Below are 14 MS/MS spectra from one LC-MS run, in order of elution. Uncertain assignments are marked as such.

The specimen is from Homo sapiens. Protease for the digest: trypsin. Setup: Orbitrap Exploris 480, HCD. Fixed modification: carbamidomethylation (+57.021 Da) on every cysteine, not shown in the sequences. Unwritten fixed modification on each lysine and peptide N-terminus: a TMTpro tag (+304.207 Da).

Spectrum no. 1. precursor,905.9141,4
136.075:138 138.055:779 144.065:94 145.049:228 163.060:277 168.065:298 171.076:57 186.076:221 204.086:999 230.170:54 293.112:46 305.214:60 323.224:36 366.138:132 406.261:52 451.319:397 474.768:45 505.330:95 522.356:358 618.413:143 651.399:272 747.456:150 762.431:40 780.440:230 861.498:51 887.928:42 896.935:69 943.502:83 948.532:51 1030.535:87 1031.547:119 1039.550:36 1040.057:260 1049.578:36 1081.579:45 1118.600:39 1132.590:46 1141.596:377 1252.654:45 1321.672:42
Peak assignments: 451.319 y1 +K, 522.356 y2 +A, 651.399 y3 +E, 780.440 y4 +E, 943.502 y5 +Y, 1030.535 y6 +S, 406.261 b1 +T, 505.330 b2 +V, 618.413 b3 +L, 747.456 b4 +E, 861.498 b5 +N, 948.532 b6 +S, 1049.578 b7 +T, 762.431 y4-H2O, 1118.600 b8-H2O, 138.055 oxonium HexNAc fragment, 144.065 oxonium HexNAc fragment, 168.065 oxonium HexNAc-2H2O, 186.076 oxonium HexNAc-H2O, 204.086 oxonium HexNAc, 366.138 oxonium HexHexNAc, 1040.057 Y0^2+, 1141.596 Y1^2+, 293.112 YE internal, 136.075 immonium Y, 305.214 cleaved tag, 1031.547 y6 13C
Putative peptide: TVLEN(HexNAc2Hex7)STSYEEAK with an M+1 precursor (prob. 0.90)
Theoretical neutral mass: 3618.6314 Da
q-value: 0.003
Precursor neutral mass: 3619.627 Da (M+1 peak)

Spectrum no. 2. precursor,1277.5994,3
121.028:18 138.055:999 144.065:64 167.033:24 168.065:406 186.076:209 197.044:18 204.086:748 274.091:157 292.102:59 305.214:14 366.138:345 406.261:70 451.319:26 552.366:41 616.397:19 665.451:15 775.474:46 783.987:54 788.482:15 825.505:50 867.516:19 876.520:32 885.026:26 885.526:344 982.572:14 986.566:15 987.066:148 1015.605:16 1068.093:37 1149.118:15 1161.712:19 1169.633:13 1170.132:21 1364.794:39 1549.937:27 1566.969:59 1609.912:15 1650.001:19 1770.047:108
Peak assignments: 451.319 y1 +K, 552.366 y2 +T, 665.451 y3 +I, 1161.712 y8, 406.261 b1 +T, 616.397 b3 +PL, 788.482 b5 +TA, 1015.605 b7 +NI, 138.055 oxonium HexNAc fragment, 144.065 oxonium HexNAc fragment, 168.065 oxonium HexNAc-2H2O, 186.076 oxonium HexNAc-H2O, 204.086 oxonium HexNAc, 366.138 oxonium HexHexNAc, 783.987 Y0^2+, 885.526 Y1^2+, 987.066 Y2^2+, 1068.093 Y3^2+, 1149.118 Y4^2+, 1566.969 Y0, 1770.047 Y1, 305.214 cleaved tag
Putative peptide: TPLTANITK, glycosylated (about 2264 Da of glycan, composition uncertain) (prob. 0.90)
Precursor neutral mass: 3829.776 Da

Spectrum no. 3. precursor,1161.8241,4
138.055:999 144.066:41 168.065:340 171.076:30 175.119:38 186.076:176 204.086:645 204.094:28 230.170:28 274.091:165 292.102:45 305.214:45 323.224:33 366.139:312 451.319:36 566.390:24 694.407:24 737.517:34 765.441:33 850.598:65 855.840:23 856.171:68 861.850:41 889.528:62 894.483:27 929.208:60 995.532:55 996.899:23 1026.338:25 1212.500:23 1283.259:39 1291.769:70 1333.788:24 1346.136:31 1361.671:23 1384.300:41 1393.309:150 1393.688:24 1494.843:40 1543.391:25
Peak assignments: 451.319 y1 +K, 694.407 y3 +NE, 765.441 y4 +A, 894.483 y5 +E, 995.532 y6 +T, 737.517 b1 +K, 850.598 b2 +I, 566.390 b5^2+ +PAI, 138.055 oxonium HexNAc fragment, 144.066 oxonium HexNAc fragment, 168.065 oxonium HexNAc-2H2O, 186.076 oxonium HexNAc-H2O, 204.086 oxonium HexNAc, 366.139 oxonium HexHexNAc, 929.208 Y1^3+, 996.899 Y2^3+, 1291.769 Y0^2+, 1393.309 Y1^2+, 1494.843 Y2^2+, 305.214 cleaved tag
Putative peptide: KIPAINQTITEANEK with an N-glycan of about 2061 Da, composition not settled, taking the precursor as the M+1 isotope peak (prob. 0.90)
Precursor neutral mass: 4643.267 Da

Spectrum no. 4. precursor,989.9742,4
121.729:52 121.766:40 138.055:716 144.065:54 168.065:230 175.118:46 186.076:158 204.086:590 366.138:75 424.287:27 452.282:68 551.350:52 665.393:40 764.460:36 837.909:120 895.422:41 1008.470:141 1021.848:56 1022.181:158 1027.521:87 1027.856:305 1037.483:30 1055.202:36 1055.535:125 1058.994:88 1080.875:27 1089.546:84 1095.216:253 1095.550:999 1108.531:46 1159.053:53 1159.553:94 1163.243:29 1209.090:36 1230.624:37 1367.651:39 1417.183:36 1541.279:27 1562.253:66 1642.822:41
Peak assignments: 175.118 y1 +R, 1230.624 y11, 837.909 y14^2+ +QCR, 895.422 y15^2+ +D, 1008.470 y17^2+ +PE, 1058.994 y18^2+ +T, 1108.531 y19^2+ +V, 1159.053 y20^2+ +T, 452.282 b1 +F, 551.350 b2 +V, 665.393 b3 +N, 764.460 b4 +V, 1209.090 b18-H2O^2+, 424.287 a1, 138.055 oxonium HexNAc fragment, 144.065 oxonium HexNAc fragment, 168.065 oxonium HexNAc-2H2O, 186.076 oxonium HexNAc-H2O, 204.086 oxonium HexNAc, 366.138 oxonium HexHexNAc, 1027.521 Y0^3+, 1095.216 Y1^3+, 1027.856 Y0^3+ 13C, 1159.553 y20^2+ 13C
Putative peptide: FVNVTVTPEDQCRPNNVCTGVLTR and an N-glycan of composition HexNAc2Hex2Fuc1 (+876.322 Da), position not fixed by the fragments (prob. 0.90)
Precursor neutral mass: 3955.868 Da

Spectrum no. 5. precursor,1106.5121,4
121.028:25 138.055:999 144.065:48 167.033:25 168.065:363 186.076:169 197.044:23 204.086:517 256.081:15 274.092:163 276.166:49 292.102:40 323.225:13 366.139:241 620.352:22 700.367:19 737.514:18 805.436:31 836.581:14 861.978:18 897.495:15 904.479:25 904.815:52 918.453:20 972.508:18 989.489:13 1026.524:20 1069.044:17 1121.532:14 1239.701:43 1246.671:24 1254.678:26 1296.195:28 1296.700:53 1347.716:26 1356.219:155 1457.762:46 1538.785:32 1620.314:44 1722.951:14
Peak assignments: 276.166 y2 +TR, 737.514 b1 +K, 836.581 b2 +V, 1239.701 b5 +CQD, 620.352 b5^2+, 700.367 b6^2+ +C, 805.436 b8^2+ +PL, 1722.951 b9 +L, 861.978 b9^2+, 897.495 b10^2+ +A, 138.055 oxonium HexNAc fragment, 144.065 oxonium HexNAc fragment, 168.065 oxonium HexNAc-2H2O, 186.076 oxonium HexNAc-H2O, 204.086 oxonium HexNAc, 274.092 oxonium NeuAc-H2O, 292.102 oxonium NeuAc, 366.139 oxonium HexHexNAc, 904.479 Y1^3+, 1254.678 Y0^2+, 1356.219 Y1^2+, 1457.762 Y2^2+, 1538.785 Y3^2+, 904.815 Y1^3+ 13C
Putative peptide: KVCQDCPLLAPLN(HexNAc4Hex5NeuAc1)DTR with an M+1 precursor (prob. 0.90)
Theoretical neutral mass: 4421.0256 Da
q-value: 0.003
Precursor neutral mass: 4422.019 Da (M+1 peak)

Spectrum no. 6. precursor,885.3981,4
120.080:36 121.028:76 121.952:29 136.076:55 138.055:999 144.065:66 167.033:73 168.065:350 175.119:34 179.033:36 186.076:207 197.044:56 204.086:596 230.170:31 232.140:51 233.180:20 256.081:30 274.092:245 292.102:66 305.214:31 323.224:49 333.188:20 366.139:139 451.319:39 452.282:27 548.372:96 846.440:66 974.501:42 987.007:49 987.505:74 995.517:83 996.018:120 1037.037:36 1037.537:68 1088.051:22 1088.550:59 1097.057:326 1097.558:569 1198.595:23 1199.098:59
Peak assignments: 175.119 y1 +R, 232.140 y2 +G, 333.188 y3 +T, 846.440 y8, 974.501 y9 +Q, 452.282 b1 +F, 138.055 oxonium HexNAc fragment, 144.065 oxonium HexNAc fragment, 168.065 oxonium HexNAc-2H2O, 186.076 oxonium HexNAc-H2O, 204.086 oxonium HexNAc, 274.092 oxonium NeuAc-H2O, 292.102 oxonium NeuAc, 366.139 oxonium HexHexNAc, 995.517 Y0^2+, 1097.057 Y1^2+, 1198.595 Y2^2+, 120.080 immonium F, 136.076 immonium Y, 305.214 cleaved tag, 996.018 Y0^2+ 13C, 1097.558 Y1^2+ 13C, 1199.098 Y2^2+ 13C
Putative peptide: FN(HexNAc3Hex4NeuAc1)SSYLQGTNQITGR (prob. 0.90)
Theoretical neutral mass: 3537.5689 Da
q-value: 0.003
Precursor neutral mass: 3537.563 Da

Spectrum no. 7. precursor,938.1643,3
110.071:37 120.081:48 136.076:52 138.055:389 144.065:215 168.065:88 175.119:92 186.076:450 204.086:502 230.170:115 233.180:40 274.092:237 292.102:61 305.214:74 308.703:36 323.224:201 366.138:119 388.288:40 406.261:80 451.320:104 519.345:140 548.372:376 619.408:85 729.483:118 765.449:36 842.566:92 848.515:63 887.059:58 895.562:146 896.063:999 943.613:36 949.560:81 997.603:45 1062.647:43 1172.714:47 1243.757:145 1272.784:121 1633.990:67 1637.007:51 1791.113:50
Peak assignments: 451.320 y1 +K, 548.372 y2 +P, 619.408 y3 +A, 848.515 y5 +TQ, 949.560 y6 +T, 1062.647 y7 +L, 1272.784 y9 +PI, 406.261 b1 +T, 519.345 b2 +L, 729.483 b4 +PI, 842.566 b5 +L, 943.613 b6 +T, 1172.714 b8 +TQ, 1243.757 b9 +A, 138.055 oxonium HexNAc fragment, 144.065 oxonium HexNAc fragment, 168.065 oxonium HexNAc-2H2O, 186.076 oxonium HexNAc-H2O, 204.086 oxonium HexNAc, 274.092 oxonium NeuAc-H2O, 292.102 oxonium NeuAc, 366.138 oxonium HexHexNAc, 896.063 Y0^2+, 997.603 Y1^2+, 1791.113 Y0, 305.214 cleaved tag
Putative peptide: TLPILTTQAPK plus O-linked sugar of composition HexNAc2Hex2NeuAc1 (+1021.360 Da), site not determined (prob. 0.90)
Precursor neutral mass: 2811.471 Da

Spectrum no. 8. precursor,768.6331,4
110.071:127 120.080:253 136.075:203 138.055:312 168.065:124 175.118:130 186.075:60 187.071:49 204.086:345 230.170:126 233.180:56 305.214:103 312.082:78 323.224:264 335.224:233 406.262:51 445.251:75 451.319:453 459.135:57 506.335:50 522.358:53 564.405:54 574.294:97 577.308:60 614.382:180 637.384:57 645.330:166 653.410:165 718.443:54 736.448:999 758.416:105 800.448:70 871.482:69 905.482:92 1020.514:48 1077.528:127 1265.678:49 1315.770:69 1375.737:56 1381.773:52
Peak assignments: none made
Putative peptide: unidentified
Precursor neutral mass: 3070.503 Da

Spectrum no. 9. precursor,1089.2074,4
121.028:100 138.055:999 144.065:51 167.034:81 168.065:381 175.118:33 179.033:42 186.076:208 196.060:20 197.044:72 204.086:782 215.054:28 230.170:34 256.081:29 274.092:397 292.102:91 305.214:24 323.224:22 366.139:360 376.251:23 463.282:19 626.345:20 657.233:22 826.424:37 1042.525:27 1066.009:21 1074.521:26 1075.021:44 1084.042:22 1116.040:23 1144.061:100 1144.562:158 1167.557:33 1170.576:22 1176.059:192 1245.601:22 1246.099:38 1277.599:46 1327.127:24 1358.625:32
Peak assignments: 175.118 y1 +R, 463.282 b2 +GT, 826.424 b5 +FTD, 1170.576 b8 +CAL, 1074.521 y9-NH3, 1144.562 y10-H2O, 138.055 oxonium HexNAc fragment, 144.065 oxonium HexNAc fragment, 168.065 oxonium HexNAc-2H2O, 186.076 oxonium HexNAc-H2O, 204.086 oxonium HexNAc, 274.092 oxonium NeuAc-H2O, 292.102 oxonium NeuAc, 366.139 oxonium HexHexNAc, 657.233 oxonium HexHexNAcNeuAc, 1176.059 Y1^2+, 1277.599 Y2^2+, 1358.625 Y3^2+, 305.214 cleaved tag
Putative peptide: GTFTDCALAN(HexNAc4Hex5NeuAc2)M(ox)TEQIR with an M+1 precursor (prob. 0.90)
Theoretical neutral mass: 4351.8036 Da
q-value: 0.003
Precursor neutral mass: 4352.800 Da (M+1 peak)

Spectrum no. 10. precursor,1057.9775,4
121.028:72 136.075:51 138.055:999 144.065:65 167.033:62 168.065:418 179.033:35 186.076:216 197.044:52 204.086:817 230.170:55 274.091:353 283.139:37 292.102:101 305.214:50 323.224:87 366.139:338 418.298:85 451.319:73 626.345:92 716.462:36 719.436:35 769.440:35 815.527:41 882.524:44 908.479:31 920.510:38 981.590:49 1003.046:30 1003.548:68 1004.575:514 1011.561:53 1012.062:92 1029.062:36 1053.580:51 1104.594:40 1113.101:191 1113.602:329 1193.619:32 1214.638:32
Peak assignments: 451.319 y1 +K, 418.298 b1 +I, 769.440 b4 +TYS, 882.524 b5 +I, 981.590 b6 +V, 138.055 oxonium HexNAc fragment, 144.065 oxonium HexNAc fragment, 168.065 oxonium HexNAc-2H2O, 186.076 oxonium HexNAc-H2O, 204.086 oxonium HexNAc, 274.091 oxonium NeuAc-H2O, 292.102 oxonium NeuAc, 366.139 oxonium HexHexNAc, 1011.561 Y0^2+, 1113.101 Y1^2+, 1214.638 Y2^2+, 136.075 immonium Y, 305.214 cleaved tag, 1012.062 Y0^2+ 13C, 1113.602 Y1^2+ 13C
Putative peptide: ITYSIVQTN(HexNAc4Hex5NeuAc2)CSK with an M+2 precursor (prob. 0.90)
Theoretical neutral mass: 4225.8837 Da
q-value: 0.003
Precursor neutral mass: 4227.881 Da (M+2 peak)

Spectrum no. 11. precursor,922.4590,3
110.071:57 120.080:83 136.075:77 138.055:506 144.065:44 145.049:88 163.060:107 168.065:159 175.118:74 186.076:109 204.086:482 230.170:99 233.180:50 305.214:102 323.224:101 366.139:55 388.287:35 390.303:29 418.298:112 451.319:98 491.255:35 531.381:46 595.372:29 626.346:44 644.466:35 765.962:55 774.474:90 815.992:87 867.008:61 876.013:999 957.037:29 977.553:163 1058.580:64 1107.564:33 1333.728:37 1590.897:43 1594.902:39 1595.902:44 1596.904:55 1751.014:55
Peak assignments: 175.118 y1 +R, 491.255 y4 +TNT, 418.298 b1 +L, 531.381 b2 +L, 644.466 b3 +L, 390.303 a1, 138.055 oxonium HexNAc fragment, 144.065 oxonium HexNAc fragment, 168.065 oxonium HexNAc-2H2O, 186.076 oxonium HexNAc-H2O, 204.086 oxonium HexNAc, 366.139 oxonium HexHexNAc, 774.474 Y0^2+, 876.013 Y1^2+, 977.553 Y2^2+, 1058.580 Y3^2+, 1751.014 Y1, 305.214 cleaved tag
Putative peptide: LLLSIN(HexNAc2Hex5)VTNTR with an M+1 precursor (prob. 0.90)
Theoretical neutral mass: 2763.3596 Da
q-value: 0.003
Precursor neutral mass: 2764.355 Da (M+1 peak)

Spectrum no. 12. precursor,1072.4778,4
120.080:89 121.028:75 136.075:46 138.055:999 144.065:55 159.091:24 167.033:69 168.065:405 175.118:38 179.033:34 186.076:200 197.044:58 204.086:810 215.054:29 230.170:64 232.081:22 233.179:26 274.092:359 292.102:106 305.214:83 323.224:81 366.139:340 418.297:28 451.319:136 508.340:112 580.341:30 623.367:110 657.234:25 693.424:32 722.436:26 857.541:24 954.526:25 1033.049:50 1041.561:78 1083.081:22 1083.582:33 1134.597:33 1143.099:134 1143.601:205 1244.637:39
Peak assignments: 451.319 y1 +K, 508.340 y2 +G, 623.367 y3 +D, 722.436 y4 +V, 954.526 y6 +MT, 580.341 b3 +GAF, 693.424 b4 +I, 1041.561 b7 +SNF, 138.055 oxonium HexNAc fragment, 144.065 oxonium HexNAc fragment, 168.065 oxonium HexNAc-2H2O, 186.076 oxonium HexNAc-H2O, 204.086 oxonium HexNAc, 274.092 oxonium NeuAc-H2O, 292.102 oxonium NeuAc, 366.139 oxonium HexHexNAc, 657.234 oxonium HexHexNAcNeuAc, 1143.099 Y1^2+, 1244.637 Y2^2+, 120.080 immonium F, 305.214 cleaved tag, 1143.601 Y1^2+ 13C
Putative peptide: GAFISN(HexNAc4Hex5NeuAc2)FSMTVDGK (prob. 0.90)
Theoretical neutral mass: 4285.8837 Da
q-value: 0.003
Precursor neutral mass: 4285.882 Da

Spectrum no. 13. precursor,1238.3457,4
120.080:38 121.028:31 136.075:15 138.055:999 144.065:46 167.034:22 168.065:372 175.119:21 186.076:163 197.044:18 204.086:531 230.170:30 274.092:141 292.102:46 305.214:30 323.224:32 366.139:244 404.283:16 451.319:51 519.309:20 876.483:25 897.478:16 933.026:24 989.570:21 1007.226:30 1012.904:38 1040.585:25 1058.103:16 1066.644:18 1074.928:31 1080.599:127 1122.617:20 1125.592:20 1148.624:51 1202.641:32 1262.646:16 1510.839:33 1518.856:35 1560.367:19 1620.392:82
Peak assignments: none made
Putative peptide: no peptide assigned
Precursor neutral mass: 4949.354 Da

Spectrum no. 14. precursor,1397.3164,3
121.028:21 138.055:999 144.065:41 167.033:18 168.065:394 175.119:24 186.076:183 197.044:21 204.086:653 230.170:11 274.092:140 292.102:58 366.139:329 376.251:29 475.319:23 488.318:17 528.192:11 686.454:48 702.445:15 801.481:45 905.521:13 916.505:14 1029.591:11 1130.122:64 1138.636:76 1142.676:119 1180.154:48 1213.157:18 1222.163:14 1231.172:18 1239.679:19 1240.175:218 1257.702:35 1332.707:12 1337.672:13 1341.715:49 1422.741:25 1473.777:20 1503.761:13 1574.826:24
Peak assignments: none made
Putative peptide: no confident match
Precursor neutral mass: 4188.927 Da